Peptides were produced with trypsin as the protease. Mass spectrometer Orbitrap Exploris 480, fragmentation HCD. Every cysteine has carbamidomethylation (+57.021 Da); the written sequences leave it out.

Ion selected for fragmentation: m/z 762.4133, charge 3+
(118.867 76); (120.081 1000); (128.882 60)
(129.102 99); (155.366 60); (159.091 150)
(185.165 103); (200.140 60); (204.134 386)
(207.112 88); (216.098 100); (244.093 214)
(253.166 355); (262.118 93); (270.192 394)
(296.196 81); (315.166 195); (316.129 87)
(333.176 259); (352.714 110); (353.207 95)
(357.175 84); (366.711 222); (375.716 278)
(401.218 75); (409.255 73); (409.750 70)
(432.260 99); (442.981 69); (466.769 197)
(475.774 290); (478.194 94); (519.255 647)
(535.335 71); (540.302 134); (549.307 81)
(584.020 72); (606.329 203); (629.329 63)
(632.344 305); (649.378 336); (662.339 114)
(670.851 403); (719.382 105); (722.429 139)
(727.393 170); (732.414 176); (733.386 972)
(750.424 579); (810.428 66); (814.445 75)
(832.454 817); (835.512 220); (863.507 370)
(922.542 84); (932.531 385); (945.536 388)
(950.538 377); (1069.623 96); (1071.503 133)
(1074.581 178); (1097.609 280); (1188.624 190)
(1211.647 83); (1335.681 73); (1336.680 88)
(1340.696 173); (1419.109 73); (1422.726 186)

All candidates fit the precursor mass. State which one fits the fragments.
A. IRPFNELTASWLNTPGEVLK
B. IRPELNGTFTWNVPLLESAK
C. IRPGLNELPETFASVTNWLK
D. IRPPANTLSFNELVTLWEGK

The peptide is IRPPANTLSFNELVTLWEGK (D).

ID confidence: secure, 99%
Assigned peaks:
mz,ion
204.134,y_2
333.176,y_3
519.255,y_4
632.344,y_5
733.386,y_6
832.454,y_7
945.536,y_8
1074.581,y_9
1188.624,y_10
1335.681,y_11
1422.726,y_12
270.192,b_2
535.335,b_5
649.378,b_6
750.424,b_7
375.716,b_7²⁺
863.507,b_8
432.260,b_8²⁺
950.538,b_9
475.774,b_9²⁺
1097.609,b_10
549.307,b_10²⁺
1211.647,b_11
606.329,b_11²⁺
1340.696,b_12
670.851,b_12²⁺
727.393,b_13²⁺
129.102,y_1-H2O
315.166,y_3-H2O
814.445,y_7-H2O
253.166,b_2-NH3
732.414,b_7-H2O
366.711,b_7-H2O²⁺
932.531,b_9-H2O
466.769,b_9-H2O²⁺
540.302,b_10-H2O²⁺
662.339,b_12-NH3²⁺
722.429,a_7
835.512,a_8
922.542,a_9
216.098,internal-NT
244.093,internal-NE
262.118,internal-FN
316.129,internal-WE
357.175,internal-NEL
401.218,internal-TLW
478.194,internal-SFNE
120.081,F immonium
159.091,W immonium
1336.680,y_11 iso1